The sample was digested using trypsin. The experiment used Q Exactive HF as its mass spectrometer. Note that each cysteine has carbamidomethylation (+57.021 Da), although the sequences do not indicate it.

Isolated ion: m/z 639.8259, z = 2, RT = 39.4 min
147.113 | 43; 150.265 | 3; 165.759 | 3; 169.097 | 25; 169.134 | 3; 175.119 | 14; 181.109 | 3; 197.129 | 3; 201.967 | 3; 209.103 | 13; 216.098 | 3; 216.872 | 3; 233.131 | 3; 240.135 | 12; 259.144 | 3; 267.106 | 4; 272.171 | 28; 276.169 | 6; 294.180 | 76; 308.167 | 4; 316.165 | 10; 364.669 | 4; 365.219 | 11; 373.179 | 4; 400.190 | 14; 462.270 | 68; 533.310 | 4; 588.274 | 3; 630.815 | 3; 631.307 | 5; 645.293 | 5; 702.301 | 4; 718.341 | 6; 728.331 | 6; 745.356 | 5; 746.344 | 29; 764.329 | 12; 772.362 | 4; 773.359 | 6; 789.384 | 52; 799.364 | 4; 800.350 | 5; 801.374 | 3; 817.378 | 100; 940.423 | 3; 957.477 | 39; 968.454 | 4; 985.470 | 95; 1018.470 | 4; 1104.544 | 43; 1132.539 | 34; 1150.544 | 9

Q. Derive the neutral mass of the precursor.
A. The m/z less the proton mass (1.00728), all multiplied by 2, is 1277.637 Da.

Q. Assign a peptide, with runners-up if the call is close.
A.
1. RSESQGTAPAFK (confidence 0.99)

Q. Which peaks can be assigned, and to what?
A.
147.113	y1
294.180	y2
365.219	y3
462.270	y4
533.310	y5
373.179	b3
588.274	b5
645.293	b6
746.344	b7
817.378	b8
985.470	b10
1132.539	b11
276.169	y2-H2O
1018.470	y10-NH3
1104.544	y11-H2O
728.331	b7-H2O
364.669	b7-H2O++
799.364	b8-H2O
800.350	b8-NH3
400.190	b8-H2O++
968.454	b10-NH3
789.384	a8
957.477	a10
630.815	precursor-H2O++
631.307	precursor-NH3++
169.097	AP internal
216.098	SQ internal
240.135	APA internal
316.165	PAF internal

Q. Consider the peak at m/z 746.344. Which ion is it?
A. m/z 746.344 = b7; the first 7 residues (RSESQGT), charge 1+.

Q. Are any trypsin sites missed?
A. Total missed: 1 (after R1).

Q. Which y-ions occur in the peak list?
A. y1, y2, y3, y4 and y5.